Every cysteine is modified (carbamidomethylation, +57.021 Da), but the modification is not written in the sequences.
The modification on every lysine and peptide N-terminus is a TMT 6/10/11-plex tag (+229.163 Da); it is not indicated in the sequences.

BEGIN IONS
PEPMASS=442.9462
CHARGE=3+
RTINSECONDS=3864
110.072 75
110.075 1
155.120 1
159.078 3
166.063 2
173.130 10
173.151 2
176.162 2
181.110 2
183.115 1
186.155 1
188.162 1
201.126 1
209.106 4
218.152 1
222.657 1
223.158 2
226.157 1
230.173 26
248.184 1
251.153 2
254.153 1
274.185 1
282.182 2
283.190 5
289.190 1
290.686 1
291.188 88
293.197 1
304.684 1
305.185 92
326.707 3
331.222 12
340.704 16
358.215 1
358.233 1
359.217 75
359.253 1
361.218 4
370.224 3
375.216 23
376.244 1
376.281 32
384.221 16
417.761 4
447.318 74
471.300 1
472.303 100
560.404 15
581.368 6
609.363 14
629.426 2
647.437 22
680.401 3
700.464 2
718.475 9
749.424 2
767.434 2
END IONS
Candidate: EIHASIAK
Assignment confidence: 0.99
Modified residues: only the fixed ones
Precursor mass error: +7.1 ppm
Bonds covered: 7 of 7
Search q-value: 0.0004
Source protein: Uncharacterized protein (Dhaf_2679, B8FW93)
Species: Desulfitobacterium hafniense
Precursor neutral mass: 1325.817 Da
Order not shown by the fragments: none
What each peak is: 472.303 [b2+], 305.185 [b3++], 359.217 [b1+], 110.072 [imm. H], 447.318 [y2+], 376.281 [y1+], 230.173 [whole tag], 375.216 [b5-H2O++], 647.437 [y4+], 340.704 [b4++], 384.221 [b5++], 560.404 [y3+], 609.363 [b3+], 331.222 [a1+], 173.130 [int SI-CO], 718.475 [y5+], 581.368 [a3+], 209.106 [int HA], 159.078 [int AS], 680.401 [b4+], 767.434 [b5+], 749.424 [b5-H2O+], 629.426 [y4-H2O+], 251.153 [int IH], 181.110 [int HA-CO], 700.464 [y5-H2O+], 223.158 [int IH-CO], 201.126 [int SI], 359.253 [y1-NH3+], 183.115 [int SI-H2O]

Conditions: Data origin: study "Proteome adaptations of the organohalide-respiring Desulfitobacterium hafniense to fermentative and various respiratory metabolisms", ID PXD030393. Species: Desulfitobacterium hafniense DCB-2. Sample details: strain: DCB-2; material: cells; extract: OFF-Gel peptide fraction; fraction: 09. Protein digestion was performed with trypsin. The peptide ions were fragmented by HCD; the mass spectrometer was Orbitrap Fusion Lumos.